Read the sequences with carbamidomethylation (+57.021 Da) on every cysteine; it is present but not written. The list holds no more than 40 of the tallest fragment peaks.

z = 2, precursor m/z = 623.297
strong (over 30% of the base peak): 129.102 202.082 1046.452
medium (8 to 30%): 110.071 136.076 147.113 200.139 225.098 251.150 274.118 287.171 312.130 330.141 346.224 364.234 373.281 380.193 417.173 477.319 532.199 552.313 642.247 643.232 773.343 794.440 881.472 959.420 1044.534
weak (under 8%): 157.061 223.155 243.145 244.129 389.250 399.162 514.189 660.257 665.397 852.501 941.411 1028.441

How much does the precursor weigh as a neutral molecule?
1244.579 Da. Working: subtract the proton mass 1.00728 from the m/z, then multiply by 2.

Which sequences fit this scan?
AKSWIQN[+0.9840]SHSS
Match confidence: 98%

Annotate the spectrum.
110.07 (imm(H)), 200.14 (b2), 287.17 (b3), 312.13 (y3-H2O), 330.14 (y3), 399.16 (y4-H2O), 417.17 (y4), 514.19 (y5-H2O), 532.20 (y5), 642.25 (y6-H2O), 643.23 (y6-NH3), 660.26 (y6), 773.34 (y7), 941.41 (y8-H2O), 959.42 (y8), 1028.44 (y9-H2O), 1046.45 (y9)

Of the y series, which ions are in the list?
y3, y4, y5, y6, y7, y8 and y9.

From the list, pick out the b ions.
b2 and b3.